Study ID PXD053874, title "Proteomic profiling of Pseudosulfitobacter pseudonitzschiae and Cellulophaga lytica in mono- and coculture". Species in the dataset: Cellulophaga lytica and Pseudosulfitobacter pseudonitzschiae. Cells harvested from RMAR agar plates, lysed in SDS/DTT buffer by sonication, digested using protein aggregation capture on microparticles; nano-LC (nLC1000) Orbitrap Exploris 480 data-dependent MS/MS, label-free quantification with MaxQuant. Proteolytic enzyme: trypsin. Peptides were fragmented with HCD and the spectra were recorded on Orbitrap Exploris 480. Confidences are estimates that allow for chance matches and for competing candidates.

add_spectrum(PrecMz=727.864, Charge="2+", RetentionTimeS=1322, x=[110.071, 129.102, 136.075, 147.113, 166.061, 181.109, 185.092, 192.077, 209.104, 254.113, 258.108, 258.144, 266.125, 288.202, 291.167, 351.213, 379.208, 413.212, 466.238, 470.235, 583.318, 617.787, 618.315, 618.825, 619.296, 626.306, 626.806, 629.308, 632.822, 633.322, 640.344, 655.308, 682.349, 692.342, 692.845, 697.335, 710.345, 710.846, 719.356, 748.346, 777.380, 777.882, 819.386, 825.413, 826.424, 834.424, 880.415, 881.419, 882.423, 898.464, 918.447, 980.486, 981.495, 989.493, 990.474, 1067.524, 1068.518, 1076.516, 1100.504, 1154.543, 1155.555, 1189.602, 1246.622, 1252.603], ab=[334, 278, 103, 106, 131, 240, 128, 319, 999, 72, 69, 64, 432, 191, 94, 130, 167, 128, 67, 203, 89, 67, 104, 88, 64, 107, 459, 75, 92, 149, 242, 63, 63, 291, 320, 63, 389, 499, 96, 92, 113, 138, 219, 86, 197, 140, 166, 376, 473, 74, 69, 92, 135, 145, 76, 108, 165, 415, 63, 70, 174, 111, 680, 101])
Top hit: AHGISYWGLGHEK
How sure: 99%
PTMs: none
Molecular formula: C67H95N19O18
Calculated mass: 1453.7102 Da
Cleavages seen: 11 of 12
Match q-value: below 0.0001
Protein match: 3-isopropylmalate dehydratase (Celly_2759, F0RAZ9)
Observed mass: 1453.713 Da
Stretches of unproven order: H11-E12
Peak identities:
110.071  immonium H
129.102  y1-H2O
136.075  immonium Y
147.113  y1
181.109  a2
209.104  b2
258.144  y2-H2O
266.125  b3
351.213  a4
379.208  b4
413.212  y3
466.238  b5
470.235  y4
583.318  y5
629.308  b6
640.344  y6
692.342  y12(2+)
692.845  y12(2+) iso1
719.356  prec-NH3(2+)
826.424  y7
989.493  y8
1076.516  y9
1189.602  y10
1246.622  y11